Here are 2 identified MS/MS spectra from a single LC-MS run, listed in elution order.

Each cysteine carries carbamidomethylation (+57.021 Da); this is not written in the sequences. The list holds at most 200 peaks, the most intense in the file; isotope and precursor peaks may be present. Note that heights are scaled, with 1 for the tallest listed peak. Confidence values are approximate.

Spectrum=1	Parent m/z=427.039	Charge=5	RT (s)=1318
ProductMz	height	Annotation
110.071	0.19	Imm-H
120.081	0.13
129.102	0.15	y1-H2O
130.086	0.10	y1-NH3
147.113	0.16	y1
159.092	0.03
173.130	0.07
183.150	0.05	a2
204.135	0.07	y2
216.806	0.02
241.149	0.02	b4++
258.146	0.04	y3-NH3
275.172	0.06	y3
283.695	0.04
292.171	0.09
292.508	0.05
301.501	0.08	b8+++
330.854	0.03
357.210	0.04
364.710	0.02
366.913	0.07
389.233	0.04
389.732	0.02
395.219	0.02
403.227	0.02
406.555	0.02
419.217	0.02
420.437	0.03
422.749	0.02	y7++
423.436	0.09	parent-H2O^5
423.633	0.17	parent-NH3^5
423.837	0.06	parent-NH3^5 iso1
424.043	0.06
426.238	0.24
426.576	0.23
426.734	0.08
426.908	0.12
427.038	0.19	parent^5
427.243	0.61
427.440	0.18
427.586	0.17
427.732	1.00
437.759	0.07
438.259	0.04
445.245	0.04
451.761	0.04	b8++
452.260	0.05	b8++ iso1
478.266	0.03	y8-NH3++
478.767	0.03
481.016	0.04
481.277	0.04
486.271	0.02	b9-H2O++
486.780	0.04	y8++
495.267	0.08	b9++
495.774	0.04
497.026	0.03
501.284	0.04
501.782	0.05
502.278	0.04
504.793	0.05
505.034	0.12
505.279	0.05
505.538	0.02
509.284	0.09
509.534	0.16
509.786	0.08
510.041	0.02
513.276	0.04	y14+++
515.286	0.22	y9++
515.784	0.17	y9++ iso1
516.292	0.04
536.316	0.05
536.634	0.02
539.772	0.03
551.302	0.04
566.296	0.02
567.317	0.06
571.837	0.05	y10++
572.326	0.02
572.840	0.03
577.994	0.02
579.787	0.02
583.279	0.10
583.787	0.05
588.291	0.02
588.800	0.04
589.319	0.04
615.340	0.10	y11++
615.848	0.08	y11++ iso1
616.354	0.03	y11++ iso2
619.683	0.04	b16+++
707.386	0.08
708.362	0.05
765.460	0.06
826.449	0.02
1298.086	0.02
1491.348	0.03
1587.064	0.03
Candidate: PIRNLNGHSIGQYRIHAGK
Chance of being right: 99%
Not ruled out: n/a
Bonds covered: 10 of 18

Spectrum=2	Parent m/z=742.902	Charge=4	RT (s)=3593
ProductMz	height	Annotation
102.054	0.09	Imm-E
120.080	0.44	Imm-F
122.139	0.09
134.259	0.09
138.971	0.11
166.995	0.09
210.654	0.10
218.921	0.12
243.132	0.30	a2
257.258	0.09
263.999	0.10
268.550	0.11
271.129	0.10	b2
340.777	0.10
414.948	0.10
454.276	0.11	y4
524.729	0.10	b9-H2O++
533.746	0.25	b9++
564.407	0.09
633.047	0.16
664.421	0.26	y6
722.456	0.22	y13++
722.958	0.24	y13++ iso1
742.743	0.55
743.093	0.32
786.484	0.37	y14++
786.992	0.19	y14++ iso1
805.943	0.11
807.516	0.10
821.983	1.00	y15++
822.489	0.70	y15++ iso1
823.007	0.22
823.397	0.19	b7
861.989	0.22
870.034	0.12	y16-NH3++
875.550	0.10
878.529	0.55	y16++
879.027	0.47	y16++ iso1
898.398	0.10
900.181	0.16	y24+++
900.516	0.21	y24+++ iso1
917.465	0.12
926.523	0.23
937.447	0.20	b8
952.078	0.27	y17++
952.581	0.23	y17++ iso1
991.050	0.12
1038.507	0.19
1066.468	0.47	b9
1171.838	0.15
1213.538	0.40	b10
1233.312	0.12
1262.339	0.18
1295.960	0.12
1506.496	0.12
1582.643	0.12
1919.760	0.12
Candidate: [Acetyl]-DLSSHQLNEFLAQTLQRAPLPLGHIK
Chance of being right: 90%
Not ruled out: n/a
Bonds covered: 10 of 25

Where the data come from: Species sampled: Homo sapiens. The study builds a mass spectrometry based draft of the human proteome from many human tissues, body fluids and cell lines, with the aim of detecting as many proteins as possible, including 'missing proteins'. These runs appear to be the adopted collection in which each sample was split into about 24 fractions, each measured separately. Proteins were proteolysed with trypsin. Ion dissociation was performed by HCD.